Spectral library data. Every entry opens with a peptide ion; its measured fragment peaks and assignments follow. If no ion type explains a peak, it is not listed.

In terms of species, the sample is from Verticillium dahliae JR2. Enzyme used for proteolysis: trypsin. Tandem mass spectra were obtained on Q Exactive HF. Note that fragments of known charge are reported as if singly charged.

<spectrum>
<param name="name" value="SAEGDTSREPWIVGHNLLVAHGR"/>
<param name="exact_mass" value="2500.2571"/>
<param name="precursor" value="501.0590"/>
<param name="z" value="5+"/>
<peak_mz>175.119 185.103 195.088 209.104 220.623 232.140 284.139 294.156 309.129 369.200 391.560 408.199 422.212 440.236 515.727 539.305 578.321 652.389 765.476 879.515 1016.576 1073.598 1172.668 1285.743 2042.097 2214.141</peak_mz>
<intensity>175 117 215 96 110 250 144 109 139 377 94 96 144 999 49 906 96 724 464 753 593 816 830 384 124 306</intensity>
<ann>"y1" "y3^2" "GH internal" "AH internal" "y4^2" "y2" "PW internal" "VGH internal" "GHN internal" "y3" "y11^3" "VGHN internal" "GHNL internal" "y4" "b10^2" "y5" "y11-NH3^2" "y6" "y7" "y8" "y9" "y10" "y11" "y12" "y18" "y20"</ann>
</spectrum>
Estimated confidence: 0.99

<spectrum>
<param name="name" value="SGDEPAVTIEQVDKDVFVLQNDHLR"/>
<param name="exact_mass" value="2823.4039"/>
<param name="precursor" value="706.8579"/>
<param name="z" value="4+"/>
<peak_mz>254.150 260.088 268.166 272.160 361.134 369.212 371.118 383.185 389.129 425.262 497.775 571.309 611.343 654.333 782.390 812.763 895.475 994.540 1034.548 1141.609 1240.681 1355.699 1697.882 1825.954 1954.988 2152.102 2169.121 2268.194 2436.283</peak_mz>
<intensity>164 834 240 107 100 118 132 102 186 306 51 97 52 338 745 99 999 445 182 425 82 151 137 204 396 69 589 252 67</intensity>
<ann>"AVT-H2O internal" "b3" "PAV internal" "AVT internal" "a4" "PAVT internal" "b4-H2O" "y6-NH3^2" "b4" "y3" "y8^2" "y9^2" "PAVTIE internal" "y5" "y6" "y21^3" "y7" "y8" "y17^2" "y9" "y10" "y11" "y14" "y15" "y16" "y18-NH3" "y18" "y19" "y21"</ann>
</spectrum>
Estimated confidence: 0.99

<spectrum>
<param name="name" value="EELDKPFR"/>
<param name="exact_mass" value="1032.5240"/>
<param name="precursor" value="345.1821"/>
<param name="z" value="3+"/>
<peak_mz>84.045 84.081 86.097 102.055 120.081 158.092 175.119 201.123 210.124 229.118 231.095 241.083 244.128 265.659 274.172 304.175 322.189 322.680 379.221 388.228 402.213 419.240 443.739 547.337 662.361</peak_mz>
<intensity>472 261 648 87 84 23 269 66 108 21 49 98 99 90 164 17 74 25 48 119 48 999 53 151 316</intensity>
<ann>"E-H2O immonium" "K-NH3 immonium" "L/I immonium" "a1" "F immonium" "y1-NH3" "y1" "LD-CO internal" "y3^2" "LD internal" "a2" "b2-H2O" "DK internal" "y4-NH3^2" "y4^2" "y2-H2O" "y2" "y5-H2O^2" "y6-H2O^2" "y6^2" "y3-NH3" "y3" "y7-H2O^2" "y4" "y5"</ann>
</spectrum>
Estimated confidence: 0.99

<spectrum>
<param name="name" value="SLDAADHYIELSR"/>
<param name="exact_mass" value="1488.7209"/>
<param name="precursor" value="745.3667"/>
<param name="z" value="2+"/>
<peak_mz>110.071 136.076 158.093 159.077 173.129 175.119 187.072 201.123 225.099 229.120 245.124 253.093 258.109 262.150 298.139 300.156 301.129 316.150 324.131 359.194 369.176 373.138 375.234 387.186 440.212 458.225 504.279 543.272 573.252 617.362 682.315 701.853 710.308 780.425 845.383 873.380 917.483 986.456 1032.511 1103.548 1115.492 1156.573 1174.585 1289.610 1489.728</peak_mz>
<intensity>101 20 19 50 796 196 102 313 21 24 53 56 70 109 20 21 41 577 53 22 21 72 189 165 37 43 239 21 25 380 84 48 156 618 21 157 746 41 516 394 51 34 296 530 999</intensity>
<ann>"H immonium" "Y immonium" "y1-NH3" "DA-CO internal" "a2" "y1" "DA internal" "b2" "DH-CO internal" "LD internal" "y2-NH3" "DH internal" "DAA internal" "y2" "b3-H2O" "LDA internal" "HY internal" "b3" "ADH internal" "a4" "b4-H2O" "DAAD internal" "y3" "b4" "b5-H2O" "b5" "y4" "y9-H2O^2" "b6" "y5" "a7" "y12^2" "b7" "y6" "a8" "b8" "y7" "b9" "y8" "y9" "b10" "y10-H2O" "y10" "y11" "prec"</ann>
</spectrum>
Estimated confidence: 0.99

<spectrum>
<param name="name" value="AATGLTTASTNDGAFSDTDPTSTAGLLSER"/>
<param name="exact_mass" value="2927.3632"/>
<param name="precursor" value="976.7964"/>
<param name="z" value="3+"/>
<peak_mz>203.066 217.082 235.107 268.129 272.161 283.141 286.103 286.137 301.150 304.114 304.160 343.197 350.134 386.239 391.194 396.224 414.233 419.139 497.268 504.279 509.264 515.285 598.317 616.332 617.355 669.354 674.385 687.375 745.419 756.375 846.474 933.504 1034.555 1113.576 1131.601 1214.566 1232.564 1246.628 1347.676 1462.704 1531.707 1549.724 1696.814</peak_mz>
<intensity>16 20 15 23 12 22 13 13 23 13 38 17 14 51 208 17 56 22 41 165 12 35 56 15 22 70 290 19 160 15 110 217 69 53 999 37 42 176 64 35 13 80 26</intensity>
<ann>"SD internal" "DT internal" "FS internal" "PTS-H2O internal" "TGL internal" "b4-H2O" "SDT-H2O internal" "PTS internal" "b4" "SDT internal" "y2" "ATGL internal" "FSD internal" "a5" "y3" "b5-H2O" "b5" "SDTD internal" "b6-H2O" "y4" "y10-NH3^2" "b6" "b7-H2O" "b7" "y5" "b8-H2O" "y6" "b8" "y7" "b9-H2O" "y8" "y9" "y10" "y11-H2O" "y11" "b14-H2O" "b14" "y12" "y13" "y14" "y15-H2O" "y15" "y16"</ann>
</spectrum>
Estimated confidence: 0.99